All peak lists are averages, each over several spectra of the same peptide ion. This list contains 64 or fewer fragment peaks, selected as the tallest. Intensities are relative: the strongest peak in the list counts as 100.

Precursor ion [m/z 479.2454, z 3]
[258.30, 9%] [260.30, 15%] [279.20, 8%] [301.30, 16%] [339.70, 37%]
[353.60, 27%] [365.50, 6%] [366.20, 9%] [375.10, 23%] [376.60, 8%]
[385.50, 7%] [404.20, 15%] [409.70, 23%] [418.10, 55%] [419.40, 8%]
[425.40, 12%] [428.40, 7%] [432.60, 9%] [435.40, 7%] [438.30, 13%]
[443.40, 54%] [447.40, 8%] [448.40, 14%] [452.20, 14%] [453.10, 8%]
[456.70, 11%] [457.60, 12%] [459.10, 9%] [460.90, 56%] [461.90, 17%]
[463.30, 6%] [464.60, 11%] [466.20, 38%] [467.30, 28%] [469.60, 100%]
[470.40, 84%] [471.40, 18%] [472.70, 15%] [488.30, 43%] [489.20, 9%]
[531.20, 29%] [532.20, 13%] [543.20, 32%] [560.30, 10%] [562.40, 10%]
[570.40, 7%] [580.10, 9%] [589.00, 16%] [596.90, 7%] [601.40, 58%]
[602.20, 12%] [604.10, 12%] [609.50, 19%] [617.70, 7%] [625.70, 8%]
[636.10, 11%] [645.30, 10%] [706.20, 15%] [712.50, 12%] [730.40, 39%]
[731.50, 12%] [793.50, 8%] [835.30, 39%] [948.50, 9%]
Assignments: 260.30 [y2+], 375.10 [y3+], 488.30 [y4+], 601.40 [y5+], 301.30 [y5++], 730.40 [y6+], 366.20 [y6++], 447.40 [y7++], 543.20 [b4+], 706.20 [b5+], 353.60 [b5++], 835.30 [b6+], 418.10 [b6++], 948.50 [b7+], 531.20 [b8++], 589.00 [b9++], 645.30 [b10++], 489.20 [y4+ iso1], 731.50 [y6+ iso1]
Proposed sequence: NHQYYEILDLK
Certainty: secure, 99%
Mods: none; Calculated monoisotopic mass: 1434.7143 Da; Share of listed intensity explained: 36%; Backbone bonds with an ion: 7 of 10; From protein: Uncharacterized J domain-containing protein C17A3.05c (pi041, O13633); Protein positions: 111-121; Species: Schizosaccharomyces pombe

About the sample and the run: The origin of the sample is Schizosaccharomyces pombe. Fragmentation technique: CID. Low-resolution MS/MS; allow 0.5 m/z on fragment masses.